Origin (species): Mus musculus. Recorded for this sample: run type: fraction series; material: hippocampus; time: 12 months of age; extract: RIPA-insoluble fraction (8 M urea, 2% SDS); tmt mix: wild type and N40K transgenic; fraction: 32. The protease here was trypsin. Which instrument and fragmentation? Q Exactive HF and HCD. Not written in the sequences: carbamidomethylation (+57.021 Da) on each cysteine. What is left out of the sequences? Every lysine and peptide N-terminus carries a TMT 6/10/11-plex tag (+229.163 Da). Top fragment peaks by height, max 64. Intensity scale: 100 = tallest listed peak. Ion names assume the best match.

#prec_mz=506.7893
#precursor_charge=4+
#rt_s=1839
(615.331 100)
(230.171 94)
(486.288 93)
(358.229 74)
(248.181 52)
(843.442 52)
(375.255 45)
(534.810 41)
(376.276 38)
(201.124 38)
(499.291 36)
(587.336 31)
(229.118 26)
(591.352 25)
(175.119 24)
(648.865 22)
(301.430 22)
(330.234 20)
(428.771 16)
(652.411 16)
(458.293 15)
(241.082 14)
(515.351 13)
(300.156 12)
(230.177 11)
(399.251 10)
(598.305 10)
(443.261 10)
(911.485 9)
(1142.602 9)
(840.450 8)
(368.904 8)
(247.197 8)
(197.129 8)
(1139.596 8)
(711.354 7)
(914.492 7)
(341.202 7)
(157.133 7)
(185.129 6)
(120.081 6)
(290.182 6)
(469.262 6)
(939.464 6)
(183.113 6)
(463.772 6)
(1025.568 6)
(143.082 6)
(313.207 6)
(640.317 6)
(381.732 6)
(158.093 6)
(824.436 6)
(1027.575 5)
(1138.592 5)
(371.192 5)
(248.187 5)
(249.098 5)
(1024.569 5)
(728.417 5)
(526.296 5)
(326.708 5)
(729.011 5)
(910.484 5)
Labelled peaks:
m/z 376.276: y(1)
m/z 399.251: y(4) 2+
m/z 463.772: y(5) 2+
m/z 499.291: y(6) 2+
m/z 534.810: y(7) 2+
m/z 591.352: y(8) 2+
m/z 648.865: y(9) 2+
m/z 358.229: b(1)
m/z 486.288: b(2)
m/z 615.331: b(3)
m/z 728.417: b(4)
m/z 843.442: b(5)
m/z 515.351: y(2)-NH3
m/z 652.411: y(3)-NH3
m/z 326.708: y(3)-NH3 2+
m/z 526.296: y(7)-NH3 2+
m/z 469.262: b(2)-NH3
m/z 598.305: b(3)-NH3
m/z 330.234: a(1)
m/z 458.293: a(2)
m/z 587.336: a(3)
m/z 143.082: int AA
m/z 157.133: int LA-CO
m/z 185.129: int LA
m/z 201.124: int LD-CO
m/z 229.118: int LD
m/z 300.156: int DLA
m/z 371.192: int QEL
m/z 230.171: cleaved tag
Hits:
* QQELDLAAEQHRK 0.99
Modified residues: only the fixed ones
Chemical formula: C81[13C]8H148N24[15N]2O27
Matched intensity: 69%
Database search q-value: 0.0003
Protein: Triple functional domain protein (Trio, Q0KL02)
Residues: 889-901